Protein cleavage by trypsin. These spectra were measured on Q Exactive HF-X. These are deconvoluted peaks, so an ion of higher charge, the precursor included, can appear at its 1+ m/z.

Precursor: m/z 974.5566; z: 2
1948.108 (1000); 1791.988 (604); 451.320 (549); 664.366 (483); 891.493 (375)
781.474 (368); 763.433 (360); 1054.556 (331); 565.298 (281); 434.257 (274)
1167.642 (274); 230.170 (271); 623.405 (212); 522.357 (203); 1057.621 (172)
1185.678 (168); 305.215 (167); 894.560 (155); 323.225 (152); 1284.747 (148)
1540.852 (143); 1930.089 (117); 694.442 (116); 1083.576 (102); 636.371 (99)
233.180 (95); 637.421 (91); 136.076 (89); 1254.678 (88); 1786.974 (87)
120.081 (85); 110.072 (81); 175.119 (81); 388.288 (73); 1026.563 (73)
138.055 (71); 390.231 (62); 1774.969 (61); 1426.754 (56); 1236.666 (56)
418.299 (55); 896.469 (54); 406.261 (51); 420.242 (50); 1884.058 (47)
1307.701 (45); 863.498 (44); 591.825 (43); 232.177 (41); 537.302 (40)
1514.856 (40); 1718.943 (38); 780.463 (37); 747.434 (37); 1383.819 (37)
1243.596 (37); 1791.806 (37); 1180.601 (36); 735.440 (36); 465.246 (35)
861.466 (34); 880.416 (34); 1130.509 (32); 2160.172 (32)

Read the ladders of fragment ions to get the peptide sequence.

Precursor m/z = 974.5566, charge = 2+, neutral mass = 1947.099 Da.

Series: y; read from: C-terminus; start: water plus a proton (19.018):
y1 451.320: +432.302 = K(+304.21)
y2 522.357: +71.037 = A
y3 623.405: +101.048 = T
y4 694.442: +71.037 = A
y5 781.474: +87.032 = S
y6 894.560: +113.086 = L/I
y7 1057.621: +163.061 = Y
y8 1185.678: +128.057 = Q
y9 1284.747: +99.069 = V
y10 1383.819: +99.072 = V
y11 1514.856: +131.037 = M
Last y ion to whole peptide (MH+): 433.25 = E with the terminal +304.21

b ions: N-terminus first, starting mass one proton (1.007):
b1 434.257: +433.250 = E with the terminal +304.21
b2 565.298: +131.041 = M
b3 664.366: +99.068 = V
b4 763.433: +99.067 = V
b5 891.493: +128.060 = Q
b6 1054.556: +163.063 = Y
b7 1167.642: +113.086 = L/I
b8 1254.678: +87.036 = S
b10 1426.754: +172.076 = a gap consistent with A + T
Final b -> MH+ less water: 503.34 = a gap consistent with A + K(+304.21)

It matches [+304.2071]-EMVVQYISATAK[+304.2071], which is 1947.100 Da by calculation. The ladders do not distinguish L from I.

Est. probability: 99%
Fragment assignments: {"136.076": "Imm-Y", "305.215": "tag ion", "406.261": "a1", "434.257": "b1", "451.320": "y1", "522.357": "y2", "537.302": "a2", "565.298": "b2", "623.405": "y3", "636.371": "a3", "664.366": "b3", "694.442": "y4", "735.440": "a4", "763.433": "b4", "781.474": "y5", "863.498": "a5", "891.493": "b5", "894.560": "y6", "1026.563": "a6", "1054.556": "b6", "1057.621": "y7", "1167.642": "b7", "1185.678": "y8", "1236.666": "b8-H2O", "1254.678": "b8", "1284.747": "y9", "1307.701": "b9-H2O", "1383.819": "y10", "1426.754": "b10", "1514.856": "y11", "1948.108": "precursor"}